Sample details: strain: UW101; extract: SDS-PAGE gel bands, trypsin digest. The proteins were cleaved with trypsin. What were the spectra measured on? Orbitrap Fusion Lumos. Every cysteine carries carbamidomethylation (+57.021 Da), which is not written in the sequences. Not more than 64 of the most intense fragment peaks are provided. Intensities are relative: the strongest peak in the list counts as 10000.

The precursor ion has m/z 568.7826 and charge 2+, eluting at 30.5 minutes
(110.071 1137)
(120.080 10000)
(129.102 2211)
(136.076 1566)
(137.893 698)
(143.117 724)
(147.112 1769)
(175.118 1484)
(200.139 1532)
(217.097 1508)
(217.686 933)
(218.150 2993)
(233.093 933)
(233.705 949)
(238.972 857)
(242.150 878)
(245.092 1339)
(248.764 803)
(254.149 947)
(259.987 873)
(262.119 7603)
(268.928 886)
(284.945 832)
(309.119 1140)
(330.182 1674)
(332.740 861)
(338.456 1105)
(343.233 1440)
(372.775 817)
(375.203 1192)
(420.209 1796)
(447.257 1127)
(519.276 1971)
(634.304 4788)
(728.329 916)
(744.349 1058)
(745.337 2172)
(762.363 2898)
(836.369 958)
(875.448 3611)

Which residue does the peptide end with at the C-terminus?
The residue is lysine (K).

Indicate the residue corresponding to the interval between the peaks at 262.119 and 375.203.
The gap comes to 113.084. The residue that fits is leucine or isoleucine (L/I), residue mass 113.084.

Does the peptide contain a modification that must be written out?
No, none.

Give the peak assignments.
y1 = 147.112, y2 = 218.150, y4 = 420.209, y5 = 519.276, y6 = 634.304, y7 = 762.363, y8 = 875.448, b2 = 262.119, b3 = 375.203, y1-H2O = 129.102, y2-H2O = 200.139, y7-H2O = 744.349, y7-NH3 = 745.337, b2-NH3 = 245.092, internal LQ = 242.150, imm. F = 120.080

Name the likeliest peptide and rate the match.
* FNLQDVSDAK, 99%